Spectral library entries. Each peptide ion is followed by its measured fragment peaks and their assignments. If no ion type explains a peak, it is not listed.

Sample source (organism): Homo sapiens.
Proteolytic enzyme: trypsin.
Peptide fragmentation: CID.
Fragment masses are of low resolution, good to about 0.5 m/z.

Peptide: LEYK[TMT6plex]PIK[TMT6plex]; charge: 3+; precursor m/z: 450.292
#1 382.4 | 100 [b4++]
#2 586.4 | 57 [y3+]
#3 293.8 | 35 [y3++]
#4 554.0 | 27 [y5++]
#5 587.4 | 18 [y3+ 13C]
#6 472.7 | 12 [y4++]
#7 763.3 | 10 [b4+]
#8 376.3 | 10 [y1+]
#9 243.2 | 10 [b2+]
#10 487.2 | 6 [b6++]
#11 764.3 | 4 [b4+ 13C]
#12 406.1 | 4 [b3+]
#13 430.9 | 3 [b5++]
#14 377.3 | 2 [y1+ 13C]
#15 407.1 | 1 [b3+ 13C]
Probability correct: 0.99

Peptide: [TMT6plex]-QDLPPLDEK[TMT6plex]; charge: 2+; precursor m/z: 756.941
#1 473.3 | 100 [b2+]
#2 927.5 | 88 [y6+]
#3 586.3 | 71 [b3+]
#4 505.3 | 54 [y2+]
#5 748.2 | 48 [p-H2O++]
#6 1040.7 | 44 [y7+]
#7 1008.6 | 43 [b7+]
#8 928.7 | 25 [y6+ 13C]
#9 474.1 | 17 [b2+ 13C]
#10 1041.7 | 16 [y7+ 13C]
#11 376.3 | 16 [y1+]
#12 683.3 | 9 [b4+]
#13 587.4 | 9 [b3+ 13C]
#14 506.1 | 6 [y2+ 13C]
#15 487.2 | 6 [y2-H2O+]
#16 909.6 | 3 [y6-H2O+]
Probability correct: 0.99

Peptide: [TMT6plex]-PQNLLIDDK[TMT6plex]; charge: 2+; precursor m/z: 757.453
#1 748.9 | 100 [p-H2O++]
#2 376.3 | 95 [y1+]
#3 473.3 | 78 [y6++ or y2-H2O+]
#4 1023.6 | 77 [b7+]
#5 1138.7 | 76 [b8+]
#6 491.2 | 72 [y2+]
#7 1024.6 | 29 [b7+ 13C]
#8 1139.8 | 29 [b8+ 13C]
#9 795.4 | 28 [b5+]
#10 832.5 | 28 [y5+]
#11 682.3 | 28 [b4+]
#12 606.3 | 21 [y3+]
#13 908.5 | 20 [b6+]
#14 719.4 | 20 [y4+]
#15 569.3 | 16 [b3+]
#16 945.6 | 10 [y6+]
#17 1059.7 | 9 [y7+]
#18 359.2 | 9 [y1-NH3+]
#19 455.2 | 9 [b2+]
#20 492.3 | 9 [y2+ 13C]
#21 927.6 | 8 [y6-H2O+]
#22 909.5 | 8 [b6+ 13C]
#23 570.4 | 8 [b3+ 13C]
#24 796.5 | 8 [b5+ 13C]
#25 377.3 | 6 [y1+ 13C]
Probability correct: 0.99

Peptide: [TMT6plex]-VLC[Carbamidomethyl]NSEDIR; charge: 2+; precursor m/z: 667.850
#1 1047.5 | 100 [b7+]
#2 288.2 | 65 [y2+]
#3 1048.6 | 28 [b7+ 13C]
#4 659.1 | 15 [p-H2O++]
#5 1006.5 | 8 [y8+]
#6 932.5 | 6 [b6+]
#7 329.4 | 5 [b1+]
#8 442.3 | 4 [b2+]
#9 619.4 | 4 [y5+]
#10 271.1 | 4 [y2-NH3+]
#11 893.3 | 3 [y7+]
#12 403.2 | 3 [y3+]
#13 602.4 | 3 [b3+]
#14 1007.5 | 2 [y8+ 13C]
Probability correct: 0.99